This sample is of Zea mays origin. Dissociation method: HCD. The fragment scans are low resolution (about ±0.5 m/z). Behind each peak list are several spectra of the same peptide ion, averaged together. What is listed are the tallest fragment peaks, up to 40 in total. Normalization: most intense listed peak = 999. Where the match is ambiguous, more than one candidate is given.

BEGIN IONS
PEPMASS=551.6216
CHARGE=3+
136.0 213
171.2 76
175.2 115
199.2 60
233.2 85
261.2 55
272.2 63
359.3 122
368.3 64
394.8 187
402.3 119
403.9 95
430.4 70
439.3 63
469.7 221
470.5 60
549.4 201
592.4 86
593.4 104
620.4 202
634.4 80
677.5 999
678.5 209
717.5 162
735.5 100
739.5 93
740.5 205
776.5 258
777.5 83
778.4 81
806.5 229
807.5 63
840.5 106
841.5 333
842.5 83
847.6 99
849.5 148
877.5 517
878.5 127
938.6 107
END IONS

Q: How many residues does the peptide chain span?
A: 15 residues in total.

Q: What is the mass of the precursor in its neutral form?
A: M = (m/z − 1.00728) × 3 = 1651.843 Da.

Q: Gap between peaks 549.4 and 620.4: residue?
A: The difference is 71.0, which corresponds to alanine (A), residue mass 71.0.

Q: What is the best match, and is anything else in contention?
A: QRDYATAAVGAFLNR
Confidence in the match: almost certain
Alternative assignments: none close

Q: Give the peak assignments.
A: 175.2 = y_1, 272.2 = y_2-NH3, 368.3 = b_6^2, 394.8 = b_7-H2O^2, 402.3 = y_3, 403.9 = b_7^2, 430.4 = b_8-H2O^2, 439.3 = b_8^2, 549.4 = y_4, 620.4 = y_5, 634.4 = b_5, 677.5 = y_6, 678.5 = y_6+i, 717.5 = b_6-H2O, 735.5 = b_6, 776.5 = y_7, 777.5 = y_7+i, 806.5 = b_7, 807.5 = b_7+i, 847.6 = y_8, 877.5 = b_8, 878.5 = b_8+i

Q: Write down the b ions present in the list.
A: b5, b6, b7 and b8.

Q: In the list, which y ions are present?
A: y1, y3, y4, y5, y6, y7 and y8.

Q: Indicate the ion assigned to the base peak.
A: The annotation at m/z 677.5 is y_6, which stands for the last 6 residues (GAFLNR), charge 1+.

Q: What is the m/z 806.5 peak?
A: The peak at m/z 806.5 is the ion b_7, which here means the first 7 residues (QRDYATA), charge 1+.